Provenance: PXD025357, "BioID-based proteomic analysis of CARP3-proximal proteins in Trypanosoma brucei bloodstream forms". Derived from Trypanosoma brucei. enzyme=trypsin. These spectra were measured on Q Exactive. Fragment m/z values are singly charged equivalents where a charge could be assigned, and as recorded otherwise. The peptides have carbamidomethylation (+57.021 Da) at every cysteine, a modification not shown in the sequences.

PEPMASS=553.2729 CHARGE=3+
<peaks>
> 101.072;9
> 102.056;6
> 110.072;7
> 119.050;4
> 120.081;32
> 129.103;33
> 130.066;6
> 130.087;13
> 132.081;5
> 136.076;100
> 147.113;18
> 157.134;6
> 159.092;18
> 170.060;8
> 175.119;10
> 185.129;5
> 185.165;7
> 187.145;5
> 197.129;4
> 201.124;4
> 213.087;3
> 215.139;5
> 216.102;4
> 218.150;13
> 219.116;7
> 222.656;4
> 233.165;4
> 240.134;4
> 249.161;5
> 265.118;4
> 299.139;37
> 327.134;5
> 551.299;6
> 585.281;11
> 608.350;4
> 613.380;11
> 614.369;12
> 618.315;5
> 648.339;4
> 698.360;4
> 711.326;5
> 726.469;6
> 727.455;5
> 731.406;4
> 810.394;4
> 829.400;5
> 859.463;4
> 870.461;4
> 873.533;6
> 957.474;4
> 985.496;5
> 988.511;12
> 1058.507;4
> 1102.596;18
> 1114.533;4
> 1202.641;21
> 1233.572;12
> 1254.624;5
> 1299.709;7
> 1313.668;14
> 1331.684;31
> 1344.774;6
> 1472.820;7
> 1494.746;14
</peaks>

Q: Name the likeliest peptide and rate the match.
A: YYETLEQLRDEAK
Estimated confidence: 99%

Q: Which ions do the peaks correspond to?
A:
m/z 136.076: imm Y
m/z 299.139: a2
m/z 129.103: y1-H2O
m/z 1331.684: y11
m/z 1202.641: y10
m/z 147.113: y1
m/z 1313.668: y11-H2O
m/z 1494.746: y12
m/z 130.087: y1-NH3
m/z 218.150: y2
m/z 988.511: y8
m/z 101.072: imm Q
m/z 102.056: imm E
m/z 551.299: y9(2+)
m/z 187.145: internal-TL-CO
m/z 215.139: internal-TL
m/z 327.134: b2
m/z 201.124: y2-NH3
m/z 731.406: y6
m/z 197.129: internal-TL-H2O
m/z 859.463: y7